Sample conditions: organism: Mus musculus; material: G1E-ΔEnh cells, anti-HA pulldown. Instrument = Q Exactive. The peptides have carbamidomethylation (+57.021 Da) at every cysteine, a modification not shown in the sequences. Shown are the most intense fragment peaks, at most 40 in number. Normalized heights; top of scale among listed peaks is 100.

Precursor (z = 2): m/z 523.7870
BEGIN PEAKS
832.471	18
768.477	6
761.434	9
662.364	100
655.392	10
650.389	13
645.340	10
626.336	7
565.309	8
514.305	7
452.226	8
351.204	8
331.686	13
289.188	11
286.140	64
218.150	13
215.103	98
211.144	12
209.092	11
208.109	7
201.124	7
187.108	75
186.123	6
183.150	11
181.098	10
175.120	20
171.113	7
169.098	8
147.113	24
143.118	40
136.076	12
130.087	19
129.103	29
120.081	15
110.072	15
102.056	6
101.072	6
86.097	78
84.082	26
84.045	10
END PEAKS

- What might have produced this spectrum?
  N[+0.9840]VAVPLYNR (0.99)

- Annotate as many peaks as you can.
  86.097 Imm-L/I
136.076 Imm-Y
143.118 int(VA-CO)
171.113 int(VA)
175.120 y1
183.150 int(PL-CO)
187.108 a2
211.144 int(PL)
215.103 b2
286.140 b3
331.686 y5 2+
452.226 y3
565.309 y4
645.340 y5-NH3
662.364 y5
761.434 y6
832.471 y7